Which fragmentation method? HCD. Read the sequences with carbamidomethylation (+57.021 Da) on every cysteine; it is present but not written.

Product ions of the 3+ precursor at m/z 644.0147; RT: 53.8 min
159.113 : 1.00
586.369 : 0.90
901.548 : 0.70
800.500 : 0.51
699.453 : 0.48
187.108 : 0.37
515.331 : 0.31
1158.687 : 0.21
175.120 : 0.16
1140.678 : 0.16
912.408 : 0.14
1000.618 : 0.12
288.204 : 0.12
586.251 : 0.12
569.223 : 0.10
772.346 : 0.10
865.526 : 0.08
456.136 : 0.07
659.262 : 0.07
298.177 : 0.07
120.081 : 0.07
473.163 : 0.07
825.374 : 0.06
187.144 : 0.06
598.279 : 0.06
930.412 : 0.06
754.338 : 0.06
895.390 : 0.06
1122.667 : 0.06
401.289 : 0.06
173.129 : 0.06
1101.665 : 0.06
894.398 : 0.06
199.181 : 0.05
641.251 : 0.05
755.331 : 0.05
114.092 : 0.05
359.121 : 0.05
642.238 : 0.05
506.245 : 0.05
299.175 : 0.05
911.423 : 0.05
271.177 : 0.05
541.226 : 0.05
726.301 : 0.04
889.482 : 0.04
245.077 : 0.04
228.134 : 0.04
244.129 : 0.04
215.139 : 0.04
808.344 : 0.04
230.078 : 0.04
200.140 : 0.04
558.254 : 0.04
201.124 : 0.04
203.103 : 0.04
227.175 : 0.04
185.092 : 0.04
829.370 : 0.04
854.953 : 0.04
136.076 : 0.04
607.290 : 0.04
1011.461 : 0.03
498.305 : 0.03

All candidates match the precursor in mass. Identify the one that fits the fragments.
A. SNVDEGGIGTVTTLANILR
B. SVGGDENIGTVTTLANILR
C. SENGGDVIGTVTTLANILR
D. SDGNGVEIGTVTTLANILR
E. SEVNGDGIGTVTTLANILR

Answer: B, SVGGDENIGTVTTLANILR. Count the b and y ions that match: 15 for A, 17 for B, 15 for C, 15 for D and 15 for E.

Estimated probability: 99%
Fragment matches: 175.120 [y1], 288.204 [y2], 401.289 [y3], 515.331 [y4], 586.369 [y5], 699.453 [y6], 800.500 [y7], 901.548 [y8], 1000.618 [y9], 1101.665 [y10], 1158.687 [y11], 187.108 [b2], 244.129 [b3], 659.262 [b7], 772.346 [b8], 829.370 [b9], 930.412 [b10], 271.177 [y2-17], 498.305 [y4-17], 1140.678 [y11-18], 641.251 [b7-18], 642.238 [b7-17], 754.338 [b8-18], 912.408 [b10-18], 159.113 [a2], 173.129 [int(TV-28)], 185.092 [int(TT-18)], 187.144 [int(TL-28)], 199.181 [int(IL-28)], 200.140 [int(NI-28)], 201.124 [int(TV)], 203.103 [int(TT)], 215.139 [int(TL)], 227.175 [int(IL)], 228.134 [int(NI)], 230.078 [int(GGD)], 245.077 [int(DE)], 359.121 [int(DEN)]